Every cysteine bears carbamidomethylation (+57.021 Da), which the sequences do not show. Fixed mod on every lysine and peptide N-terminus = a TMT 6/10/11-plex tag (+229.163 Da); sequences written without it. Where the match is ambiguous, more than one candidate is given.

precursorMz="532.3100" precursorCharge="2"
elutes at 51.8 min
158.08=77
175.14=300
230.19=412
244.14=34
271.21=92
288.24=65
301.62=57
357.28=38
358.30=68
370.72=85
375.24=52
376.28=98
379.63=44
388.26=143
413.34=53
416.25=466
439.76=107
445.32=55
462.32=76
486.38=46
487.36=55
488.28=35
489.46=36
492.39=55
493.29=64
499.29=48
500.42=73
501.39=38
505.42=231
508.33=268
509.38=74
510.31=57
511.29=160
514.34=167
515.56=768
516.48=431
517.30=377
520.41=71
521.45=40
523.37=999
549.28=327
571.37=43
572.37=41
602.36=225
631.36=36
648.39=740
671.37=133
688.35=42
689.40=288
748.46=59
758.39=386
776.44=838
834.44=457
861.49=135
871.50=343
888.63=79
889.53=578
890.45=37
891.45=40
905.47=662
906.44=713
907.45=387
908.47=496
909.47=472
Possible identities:
  WVSSSLR (prob. 0.99)
Formula: C45[13C]4H79N12[15N]O13; Monoisotopic mass: 1062.6025 Da; Error: +2.8 ppm; Intensity explained: 47%; Neutral mass: 1062.605 Da; Order taken from the database: none
Fragment ions: 158.08 [y1-NH3], 175.14 [y1], 271.21 [y2-NH3], 288.24 [y2], 357.28 [y3-H2O], 358.30 [y3-NH3], 375.24 [y3], 388.26 [a1], 416.25 [b1], 445.32 [y4-NH3], 462.32 [y4], 487.36 [a2], 523.37 [parent-H2O^2+], 549.28 [y5], 602.36 [b3], 631.36 [y6-NH3], 648.39 [y6], 671.37 [b4-H2O], 689.40 [b4], 748.46 [a5], 758.39 [b5-H2O], 776.44 [b5], 861.49 [a6], 871.50 [b6-H2O], 889.53 [b6], 890.45 [b6 isotope]

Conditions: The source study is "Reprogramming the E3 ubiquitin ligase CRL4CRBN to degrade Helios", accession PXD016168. Organism of origin: Homo sapiens. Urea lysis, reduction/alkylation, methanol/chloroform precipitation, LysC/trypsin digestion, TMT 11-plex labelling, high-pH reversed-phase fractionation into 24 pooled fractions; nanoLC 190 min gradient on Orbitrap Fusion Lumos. Experimental condition: run type: fraction series; strain: Jurkat; material: cells; health: T-cell acute lymphoblastic leukemia cell line; time: 4 hours; tmt channels: vehicle (DMSO) x3, ALV1 1 µM, ALV2 1 µM; fraction: 1. Proteins were digested with trypsin. For these measurements the instrument was Orbitrap Fusion Lumos and fragmentation was done by CID. Fragment masses are of low resolution, good to about 0.5 m/z.